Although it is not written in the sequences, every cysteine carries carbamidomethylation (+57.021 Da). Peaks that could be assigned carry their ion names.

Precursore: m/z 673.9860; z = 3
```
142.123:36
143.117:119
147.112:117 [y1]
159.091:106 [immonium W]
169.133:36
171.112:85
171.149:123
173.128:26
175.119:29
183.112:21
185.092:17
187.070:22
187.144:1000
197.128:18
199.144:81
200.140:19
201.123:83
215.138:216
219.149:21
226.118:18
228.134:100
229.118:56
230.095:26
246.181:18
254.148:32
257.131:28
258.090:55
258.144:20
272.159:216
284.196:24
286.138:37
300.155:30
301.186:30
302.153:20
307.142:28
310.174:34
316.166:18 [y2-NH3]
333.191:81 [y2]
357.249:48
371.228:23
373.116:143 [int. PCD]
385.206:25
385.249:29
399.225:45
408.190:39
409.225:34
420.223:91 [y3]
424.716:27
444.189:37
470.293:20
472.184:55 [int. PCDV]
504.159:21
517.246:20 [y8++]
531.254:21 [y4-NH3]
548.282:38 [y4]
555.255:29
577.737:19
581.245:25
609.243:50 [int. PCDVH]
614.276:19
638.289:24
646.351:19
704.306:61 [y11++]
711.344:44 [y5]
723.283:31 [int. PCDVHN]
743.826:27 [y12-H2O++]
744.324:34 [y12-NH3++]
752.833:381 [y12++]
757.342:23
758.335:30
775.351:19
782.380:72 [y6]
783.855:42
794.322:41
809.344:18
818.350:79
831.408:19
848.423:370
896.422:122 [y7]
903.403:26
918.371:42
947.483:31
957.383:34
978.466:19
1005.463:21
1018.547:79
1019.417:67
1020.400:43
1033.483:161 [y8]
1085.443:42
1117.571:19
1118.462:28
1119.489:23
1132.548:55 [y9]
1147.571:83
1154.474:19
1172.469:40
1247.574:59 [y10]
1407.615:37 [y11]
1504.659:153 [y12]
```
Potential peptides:
  ALALM[Oxidation]PCDVHNAYQSWK: 0.99
Chemical formula: C89H134N24O26S2
Error: +0.9 ppm
Share of listed intensity explained: 31%
Backbone bonds with an ion: 12 of 16
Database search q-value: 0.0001

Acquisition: Species listed for the study: Aedes aegypti and Dengue virus. The protein sample was treated with trypsin for digestion.